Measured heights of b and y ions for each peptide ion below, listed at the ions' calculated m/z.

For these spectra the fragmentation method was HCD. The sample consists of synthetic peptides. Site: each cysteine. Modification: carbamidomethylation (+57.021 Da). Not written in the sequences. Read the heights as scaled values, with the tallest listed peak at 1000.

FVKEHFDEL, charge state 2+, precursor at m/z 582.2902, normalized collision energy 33
[132.102,220] [y1] | [247.144,210] [b2] | [452.222,670] [b7++] |
[459.222,120] [y7++] | [516.743,230] [b8++] | [641.341,320] [b5] |
[660.299,280] [y5] | [789.341,90] [y6] | [903.436,250] [b7] |
[917.436,1000] [y7] | [1016.505,250] [y8] | [1032.479,130] [b8]

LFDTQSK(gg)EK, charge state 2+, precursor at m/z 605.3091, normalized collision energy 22
[147.113,70] [y1] | [261.160,340] [b2] | [276.155,40] [y2] |
[376.187,190] [b3] | [475.233,130] [y7++] | [477.234,70] [b4] |
[518.293,50] [y3] | [548.767,300] [y8++] | [733.384,150] [y5] |
[834.432,240] [y6] | [934.463,40] [b7] | [949.458,1000] [y7] |
[1063.505,90] [b8] | [1096.527,110] [y8]

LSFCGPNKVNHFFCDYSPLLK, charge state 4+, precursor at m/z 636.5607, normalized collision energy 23
[147.113,24] [y1] | [201.123,200] [b2] | [235.670,12] [y4++] |
[260.197,24] [y2] | [467.896,12] [b12+++] | [470.334,71] [y4] |
[557.366,71] [y5] | [571.781,24] [y9++] | [608.605,35] [b15+++] |
[627.806,47] [b11++] | [645.315,47] [y10++] | [660.333,12] [y16+++] |
[679.340,71] [y17+++] | [691.970,24] [b17+++] | [720.429,35] [y6] |
[732.684,129] [y18+++] | [781.706,776] [y19+++] | [810.717,1000] [y20+++] |
[820.401,24] [y13++] | [835.456,35] [y7] | [912.403,71] [b15++] |
[993.935,12] [b16++] | [995.487,47] [y8] | [1018.507,24] [y17++] |
[1142.555,59] [y9]

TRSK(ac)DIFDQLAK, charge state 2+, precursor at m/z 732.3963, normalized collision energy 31
[147.113,360] [y1] | [218.150,570] [y2] | [258.156,50] [b2] |
[331.234,190] [y3] | [345.188,20] [b3] | [372.206,60] [b6++] |
[445.740,110] [b7++] | [459.293,230] [y4] | [503.254,320] [b8++] |
[515.294,60] [b4] | [567.283,220] [b9++] | [574.320,80] [y5] |
[623.825,110] [b10++] | [630.321,430] [b5] | [659.344,30] [b11++] |
[681.872,10] [y11++] | [721.388,80] [y6] | [743.405,510] [b6] |
[834.472,130] [y7] | [890.473,320] [b7] | [949.499,40] [y8] |
[1005.500,1000] [b8] | [1119.604,10] [y9] | [1133.559,810] [b9] |
[1206.636,60] [y10] | [1246.643,380] [b10] | [1317.680,330] [b11]

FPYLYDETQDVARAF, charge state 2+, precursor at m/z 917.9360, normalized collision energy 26
[166.086,20] [y1] | [237.123,30] [y2] | [245.128,520] [b2] |
[393.224,210] [y3] | [408.192,750] [b3] | [464.262,330] [y4] |
[521.276,590] [b4] | [563.330,310] [y5] | [657.802,30] [y11++] |
[678.357,210] [y6] | [684.339,270] [b5] | [714.344,30] [y12++] |
[795.875,120] [y13++] | [799.366,210] [b6] | [799.878,400] [b13++] |
[806.416,180] [y7] | [835.396,520] [b14++] | [844.402,1000] [y14++] |
[907.463,370] [y8] | [928.409,110] [b7] | [1029.456,40] [b8] |
[1036.506,290] [y9] | [1151.533,650] [y10] | [1157.515,40] [b9] |
[1272.542,100] [b10] | [1314.596,880] [y11] | [1371.610,50] [b11] |
[1427.680,410] [y12] | [1442.647,20] [b12] | [1590.743,280] [y13] |
[1687.796,10] [y14]

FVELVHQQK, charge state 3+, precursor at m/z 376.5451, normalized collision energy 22
[147.113,70] [y1] | [247.144,170] [b2] | [270.648,70] [y4++] |
[275.171,20] [y2] | [320.182,90] [y5++] | [376.724,110] [y6++] |
[403.230,80] [y3] | [441.246,1000] [y7++] | [490.780,780] [y8++] |
[540.289,250] [y4] | [639.357,190] [y5] | [752.441,130] [y6] |
[881.484,30] [y7]

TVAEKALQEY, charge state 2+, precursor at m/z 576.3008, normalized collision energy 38
[182.081,710] [y1] | [201.123,1000] [b2] | [272.160,150] [b3] |
[311.124,60] [y2] | [439.182,80] [y3] | [529.298,40] [b5] |
[552.266,10] [y4] | [600.335,150] [b6] | [713.419,60] [b7] |
[751.398,130] [y6] | [841.478,30] [b8] | [880.441,50] [y7] |
[951.478,290] [y8]

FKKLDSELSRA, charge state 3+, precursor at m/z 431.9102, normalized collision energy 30
[223.640,60] [y4++] | [246.156,70] [y2] | [276.171,80] [b2] |
[316.692,210] [b5++] | [333.188,680] [y3] | [360.208,90] [b6++] |
[424.729,90] [b7++] | [446.272,1000] [y4] | [509.780,360] [y9++] |
[517.350,60] [b4] | [573.828,430] [y10++] | [575.315,290] [y5] |
[632.377,70] [b5] | [662.347,340] [y6] | [777.374,120] [y7] |
[848.451,80] [b7] | [890.458,160] [y8]